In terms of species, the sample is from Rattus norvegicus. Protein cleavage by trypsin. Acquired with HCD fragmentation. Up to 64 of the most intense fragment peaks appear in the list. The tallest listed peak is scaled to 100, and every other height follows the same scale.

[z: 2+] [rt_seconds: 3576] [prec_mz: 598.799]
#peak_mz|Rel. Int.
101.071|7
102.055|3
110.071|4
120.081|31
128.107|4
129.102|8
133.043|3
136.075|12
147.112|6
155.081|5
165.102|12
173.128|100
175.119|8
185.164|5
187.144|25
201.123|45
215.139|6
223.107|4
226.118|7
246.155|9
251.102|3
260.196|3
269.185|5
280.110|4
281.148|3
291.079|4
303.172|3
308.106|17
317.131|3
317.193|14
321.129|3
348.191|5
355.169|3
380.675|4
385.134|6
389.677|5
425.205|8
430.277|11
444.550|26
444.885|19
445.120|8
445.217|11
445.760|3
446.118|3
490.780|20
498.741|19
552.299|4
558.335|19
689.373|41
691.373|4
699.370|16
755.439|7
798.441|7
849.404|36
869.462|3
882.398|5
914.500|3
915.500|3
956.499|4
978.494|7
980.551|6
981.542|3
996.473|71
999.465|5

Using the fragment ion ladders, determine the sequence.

For the precursor at m/z 598.799 in charge state 2+, the neutral mass is 1195.583 Da.

From a start of water plus a proton (19.018), the y ions read from the C-terminal end:
y1 175.119: +156.101 = R
y2 246.155: +71.036 = A
y3 317.193: +71.038 = A
y4 430.277: +113.084 = L/I
y5 558.335: +128.058 = Q
y6 689.373: +131.038 = M
y7 849.404: +160.031 = C(+57.02)
y8 996.473: +147.069 = F
From the final y ion to the whole peptide (MH+): 200.12 = a mass that would fit L/I + S, or T + V

The b series goes from the N-terminus, and its starting value is a proton (1.007):
b2 201.123: +200.116 = a mass that would fit L/I + S, or T + V
b3 348.191: +147.068 = F

These singly charged ions give only part of the sequence: [gap 200.116]FC[+57.0215]MQLAAR. I and L are not distinguished.

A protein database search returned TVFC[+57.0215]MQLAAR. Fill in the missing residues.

200.116 = TV (calculated 200.116)
Total: 1195.584 Da calculated, 1195.583 Da from the precursor.

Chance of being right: 0.99
Ion assignments: {"imm Q": 101.07, "imm F": 120.08, "imm C(cam)": 133.04, "a2": 173.13, "y1": 175.12, "b2": 201.12, "y2": 246.16, "int. FC[+57.0215]-CO": 280.11, "int. FC[+57.0215]": 308.11, "y3": 317.19, "b3": 348.19, "y7^2": 425.21, "y4": 430.28, "y8^2": 498.74, "y5": 558.34, "y6": 689.37, "y7": 849.40, "y8": 996.47}